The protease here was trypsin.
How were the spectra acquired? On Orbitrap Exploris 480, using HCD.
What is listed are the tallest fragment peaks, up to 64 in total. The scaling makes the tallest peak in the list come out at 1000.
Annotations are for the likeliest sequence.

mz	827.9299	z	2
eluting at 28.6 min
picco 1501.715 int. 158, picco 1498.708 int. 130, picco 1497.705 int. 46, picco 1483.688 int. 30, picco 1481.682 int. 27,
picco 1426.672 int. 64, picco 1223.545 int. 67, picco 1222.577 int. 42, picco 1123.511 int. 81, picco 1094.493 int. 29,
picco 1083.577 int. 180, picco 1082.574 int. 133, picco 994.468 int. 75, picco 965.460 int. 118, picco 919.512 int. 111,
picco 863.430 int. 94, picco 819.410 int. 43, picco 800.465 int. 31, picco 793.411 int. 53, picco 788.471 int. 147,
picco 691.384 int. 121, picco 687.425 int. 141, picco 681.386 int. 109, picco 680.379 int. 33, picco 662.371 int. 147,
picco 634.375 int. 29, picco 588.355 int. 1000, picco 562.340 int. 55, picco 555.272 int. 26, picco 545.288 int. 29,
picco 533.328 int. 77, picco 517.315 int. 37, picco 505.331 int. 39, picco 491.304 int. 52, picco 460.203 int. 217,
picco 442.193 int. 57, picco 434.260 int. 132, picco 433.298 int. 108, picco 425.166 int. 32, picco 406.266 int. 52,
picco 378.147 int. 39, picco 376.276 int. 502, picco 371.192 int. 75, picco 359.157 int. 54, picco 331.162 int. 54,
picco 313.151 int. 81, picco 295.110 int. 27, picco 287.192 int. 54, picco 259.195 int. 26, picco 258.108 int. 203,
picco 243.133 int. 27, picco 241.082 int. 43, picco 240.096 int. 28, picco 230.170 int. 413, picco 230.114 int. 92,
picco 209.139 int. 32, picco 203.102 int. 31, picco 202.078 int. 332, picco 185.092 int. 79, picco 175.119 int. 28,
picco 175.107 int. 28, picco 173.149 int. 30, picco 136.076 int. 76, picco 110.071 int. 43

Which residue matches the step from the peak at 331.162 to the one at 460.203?
A gap of 129.041 fits glutamate (E), residue mass 129.043.

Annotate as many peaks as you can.
376.276 = y1, 491.304 = y2, 588.355 = y3, 687.425 = y4, 788.471 = y5, 919.512 = y6, 1082.574 = y7, 203.102 = b2, 331.162 = b3, 460.203 = b4, 185.092 = b2-H2O, 313.151 = b3-H2O, 442.193 = b4-H2O, 555.272 = b5-H2O, 175.107 = a2, 819.410 = parent-NH3++, 230.114 = int TQ, 240.096 = int QE-H2O, 243.133 = int EI, 258.108 = int QE, 295.110 = int YM, 359.157 = int TQE, 371.192 = int QEI, 136.076 = Imm-Y, 230.170 = tag ion, 1083.577 = y7 iso1

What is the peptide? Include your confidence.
{"TTQEIYMTVPDK(tmt)": 0.99}